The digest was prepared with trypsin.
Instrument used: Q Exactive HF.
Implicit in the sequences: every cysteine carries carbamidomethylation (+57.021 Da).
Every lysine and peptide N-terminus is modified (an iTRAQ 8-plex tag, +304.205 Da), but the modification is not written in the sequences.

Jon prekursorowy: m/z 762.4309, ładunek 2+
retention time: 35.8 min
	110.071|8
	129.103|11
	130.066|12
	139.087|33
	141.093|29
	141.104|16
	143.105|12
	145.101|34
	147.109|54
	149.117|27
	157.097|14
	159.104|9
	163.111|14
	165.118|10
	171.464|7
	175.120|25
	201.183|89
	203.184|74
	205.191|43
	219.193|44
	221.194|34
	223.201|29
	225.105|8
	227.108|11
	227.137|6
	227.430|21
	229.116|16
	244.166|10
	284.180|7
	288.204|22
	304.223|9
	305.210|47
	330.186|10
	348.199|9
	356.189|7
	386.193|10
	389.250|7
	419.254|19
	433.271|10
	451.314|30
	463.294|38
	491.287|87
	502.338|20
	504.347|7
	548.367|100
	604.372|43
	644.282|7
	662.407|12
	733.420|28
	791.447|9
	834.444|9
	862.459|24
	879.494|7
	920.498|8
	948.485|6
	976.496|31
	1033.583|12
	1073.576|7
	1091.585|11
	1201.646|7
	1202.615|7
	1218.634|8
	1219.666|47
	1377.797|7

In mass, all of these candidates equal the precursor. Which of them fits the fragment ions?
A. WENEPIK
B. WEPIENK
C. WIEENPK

Answer: C (WIEENPK). Matched b and y ions by option: 4 for A, 4 for B and 12 for C.

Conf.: almost certain
Annotation: [(451.314, "y1"), (548.367, "y2"), (662.407, "y3"), (791.447, "y4"), (920.498, "y5"), (1033.583, "y6"), (491.287, "b1"), (604.372, "b2"), (733.420, "b3"), (862.459, "b4"), (976.496, "b5"), (1073.576, "b6"), (463.294, "a1"), (305.210, "intact tag")]